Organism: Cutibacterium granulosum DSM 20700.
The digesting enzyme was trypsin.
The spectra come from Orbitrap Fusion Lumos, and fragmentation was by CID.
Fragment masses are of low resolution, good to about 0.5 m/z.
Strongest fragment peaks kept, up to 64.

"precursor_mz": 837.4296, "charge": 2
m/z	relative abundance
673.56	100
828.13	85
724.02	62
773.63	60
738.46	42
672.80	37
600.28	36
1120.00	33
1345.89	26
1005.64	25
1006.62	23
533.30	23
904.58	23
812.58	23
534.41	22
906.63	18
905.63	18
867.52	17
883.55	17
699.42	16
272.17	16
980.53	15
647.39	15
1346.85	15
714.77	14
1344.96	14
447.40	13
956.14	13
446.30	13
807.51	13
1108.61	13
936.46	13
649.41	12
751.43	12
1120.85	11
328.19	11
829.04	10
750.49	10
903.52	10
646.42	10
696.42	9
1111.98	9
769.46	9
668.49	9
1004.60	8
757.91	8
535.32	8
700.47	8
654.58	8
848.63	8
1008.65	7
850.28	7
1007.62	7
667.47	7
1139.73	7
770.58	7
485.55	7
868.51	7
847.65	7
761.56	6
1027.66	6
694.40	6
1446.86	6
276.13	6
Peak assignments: 276.13 y2, 738.46 y6, 867.52 y7, 980.53 y8, 1108.61 y9, 696.42 y11^2, 773.63 y13^2, 694.40 b7, 807.51 b8, 936.46 b9, 828.13 parent-18^2, 868.51 y7 iso1
ID: AGPGPWQLEPFFATR, almost certain
Calculated monoisotopic mass: 1672.8362 Da | Precursor mass error: +5.1 ppm | Share of listed intensity explained: 25% | Backbone bonds with an ion: 7 of 14 | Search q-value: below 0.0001 | Protein match: DNA ligase (ligA, A0A9X5R2A5) | Location: 559-573 | Species: Cutibacterium granulosum | Precursor neutral mass: 1672.845 Da